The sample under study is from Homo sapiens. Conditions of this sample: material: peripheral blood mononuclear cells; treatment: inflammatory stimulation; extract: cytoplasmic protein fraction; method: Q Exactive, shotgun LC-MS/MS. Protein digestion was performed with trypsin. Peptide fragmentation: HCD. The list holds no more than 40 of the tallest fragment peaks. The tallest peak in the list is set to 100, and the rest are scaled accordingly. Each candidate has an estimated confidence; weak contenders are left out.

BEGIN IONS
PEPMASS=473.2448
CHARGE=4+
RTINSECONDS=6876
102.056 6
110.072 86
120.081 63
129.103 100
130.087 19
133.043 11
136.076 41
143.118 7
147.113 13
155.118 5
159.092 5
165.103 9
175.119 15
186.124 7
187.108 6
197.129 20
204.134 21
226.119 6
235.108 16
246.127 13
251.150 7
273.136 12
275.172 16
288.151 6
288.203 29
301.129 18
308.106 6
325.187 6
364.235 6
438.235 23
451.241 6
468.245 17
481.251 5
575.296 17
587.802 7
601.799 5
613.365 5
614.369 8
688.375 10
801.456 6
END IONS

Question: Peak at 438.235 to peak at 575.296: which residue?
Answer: The interval measures 137.061 and matches histidine (H), residue mass 137.059.

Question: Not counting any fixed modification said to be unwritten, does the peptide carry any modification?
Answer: Yes (cyclisation to pyroglutamate on the N-terminus and carbamidomethylation on C9).

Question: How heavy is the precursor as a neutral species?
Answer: First m/z − 1.00728, then × 4: 1888.950 Da.

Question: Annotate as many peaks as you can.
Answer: {"147.113": "y1", "204.134": "y2", "275.172": "y3", "438.235": "y4", "575.296": "y5", "288.151": "y5++", "688.375": "y6", "801.456": "y7", "481.251": "y8++", "468.245": "b4", "601.799": "b10++", "129.103": "y1-H2O", "130.087": "y1-NH3", "186.124": "y2-H2O", "187.108": "y2-NH3", "325.187": "b6-H2O++", "197.129": "a2", "235.108": "int(YA)", "251.150": "int(IH)", "273.136": "int(HY-CO)", "301.129": "int(HY)", "308.106": "int(FC[Carbamidomethyl])", "364.235": "int(IIH)", "110.072": "Imm-H", "120.081": "Imm-F", "133.043": "Imm-C(cam)", "136.076": "Imm-Y"}

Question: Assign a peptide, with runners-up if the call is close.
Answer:
1. [Gln->pyro-Glu]-QLKDKADFC[Carbamidomethyl]IIHYAGK - 0.99

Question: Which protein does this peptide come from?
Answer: Myosin-10 (MYH10, P35580), residues 568 to 583 (other genes whose proteins hold it: 1).

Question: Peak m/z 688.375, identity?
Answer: m/z 688.375 represents y6, namely the last 6 residues (IHYAGK), charge 1+.